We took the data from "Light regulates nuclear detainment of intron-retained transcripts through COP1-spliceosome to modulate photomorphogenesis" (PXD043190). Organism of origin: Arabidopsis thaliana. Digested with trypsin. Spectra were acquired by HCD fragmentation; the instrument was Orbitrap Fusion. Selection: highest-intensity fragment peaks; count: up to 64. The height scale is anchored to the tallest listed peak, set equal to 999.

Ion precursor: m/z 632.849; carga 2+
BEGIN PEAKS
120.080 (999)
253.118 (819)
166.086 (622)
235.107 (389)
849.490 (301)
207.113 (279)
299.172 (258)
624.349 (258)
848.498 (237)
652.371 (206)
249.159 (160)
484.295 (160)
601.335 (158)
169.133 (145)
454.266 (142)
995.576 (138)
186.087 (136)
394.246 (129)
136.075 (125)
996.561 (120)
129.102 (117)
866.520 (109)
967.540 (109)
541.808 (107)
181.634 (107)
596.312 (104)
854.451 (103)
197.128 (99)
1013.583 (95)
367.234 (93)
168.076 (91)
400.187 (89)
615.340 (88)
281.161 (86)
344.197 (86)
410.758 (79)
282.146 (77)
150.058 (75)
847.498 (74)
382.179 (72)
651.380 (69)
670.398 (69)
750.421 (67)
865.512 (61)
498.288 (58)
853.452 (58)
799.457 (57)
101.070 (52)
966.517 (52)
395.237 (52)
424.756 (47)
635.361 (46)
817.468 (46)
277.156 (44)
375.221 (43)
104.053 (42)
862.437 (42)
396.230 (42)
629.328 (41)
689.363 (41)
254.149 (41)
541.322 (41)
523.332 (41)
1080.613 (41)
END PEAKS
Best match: QGLIKEPVFSF
Confidence: 0.99
Modifications: none | Elemental formula: C61H93N13O16 | Calculated monoisotopic mass: 1263.6863 Da | Bonds covered: 7 of 10 | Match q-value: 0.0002 | Order not shown by the fragments: Q1-G2, K5-E6, P7-V8
Annotation:
101.070	a1
120.080	F immonium
166.086	y1
168.076	b2-H2O
169.133	int(PV-CO)
186.087	b2
197.128	int(PV)
235.107	y2-H2O
253.118	y2
281.161	b3-H2O
282.146	b3-NH3
299.172	b3
344.197	int(PVF)
382.179	y3-H2O
394.246	b4-H2O
400.187	y3
454.266	int(KEPV)
498.288	b9-NH3++
523.332	b5-NH3
596.312	y5
651.380	b6-H2O
652.371	b6-NH3
847.498	b8-H2O
848.498	b8-NH3
853.452	y7
865.512	b8
966.517	y8